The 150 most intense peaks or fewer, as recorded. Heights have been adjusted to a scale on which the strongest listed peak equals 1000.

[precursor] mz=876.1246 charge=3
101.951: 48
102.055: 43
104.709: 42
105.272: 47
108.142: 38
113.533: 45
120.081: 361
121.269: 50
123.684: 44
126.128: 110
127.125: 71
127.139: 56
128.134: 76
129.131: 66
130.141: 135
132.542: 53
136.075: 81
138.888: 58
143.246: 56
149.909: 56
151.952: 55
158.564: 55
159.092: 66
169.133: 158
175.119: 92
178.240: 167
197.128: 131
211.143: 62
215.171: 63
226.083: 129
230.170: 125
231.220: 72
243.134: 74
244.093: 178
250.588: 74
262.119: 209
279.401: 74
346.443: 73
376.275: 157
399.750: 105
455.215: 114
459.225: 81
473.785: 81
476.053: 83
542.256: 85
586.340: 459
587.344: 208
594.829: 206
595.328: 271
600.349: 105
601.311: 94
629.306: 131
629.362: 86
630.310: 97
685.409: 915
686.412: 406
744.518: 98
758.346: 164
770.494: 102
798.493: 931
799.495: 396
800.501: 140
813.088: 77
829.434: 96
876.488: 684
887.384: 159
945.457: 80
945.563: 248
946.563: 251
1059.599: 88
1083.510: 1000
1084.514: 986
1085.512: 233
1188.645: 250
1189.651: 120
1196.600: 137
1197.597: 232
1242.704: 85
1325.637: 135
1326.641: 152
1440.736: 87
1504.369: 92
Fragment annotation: y(1) (175.119), y(5) (629.306), y(6) (758.346), y(7) (887.384), y(9) (1083.510), y(9)^2+ (542.256), y(10) (1196.600), y(11) (1325.637), b(4) (586.340), b(5) (685.409), b(6) (798.493), b(7) (945.563), b(8) (1059.599), b(9) (1188.645), a(6) (770.494), internal PV-CO (169.133), internal PV (197.128), internal IP (211.143), internal NE-H2O (226.083), internal EL (243.134), internal NE (244.093), internal FN (262.119), internal PVEE (455.215), immonium E (102.055), immonium F (120.081), immonium Y (136.075), tag ion (230.170), tag reporter (126.128), tag reporter (127.125), tag reporter (127.139), tag reporter (128.134), tag reporter (129.131), tag reporter (130.141), b(4) isotope (587.344), y(5) isotope (630.310), b(5) isotope (686.412), b(6) isotope (799.495), b(6) 2nd isotope (800.501), b(7) isotope (946.563), y(9) isotope (1084.514), y(9) 2nd isotope (1085.512), b(9) isotope (1189.651), y(11) isotope (1326.641)
Proposed sequence: (+229.16)-AGVEVLFNELEIPVEEYSFGR [firm, 99%]
Mods: a TMT 6/10/11-plex tag on the N-terminus
Chemical formula: C118[13C]4H185N26[15N]O37

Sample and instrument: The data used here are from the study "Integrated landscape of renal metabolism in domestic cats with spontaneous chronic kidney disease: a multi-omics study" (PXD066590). The sample originates from Felis catus. Sample details: material: kidney medulla. enzyme=trypsin. Recorded on Orbitrap Fusion Lumos.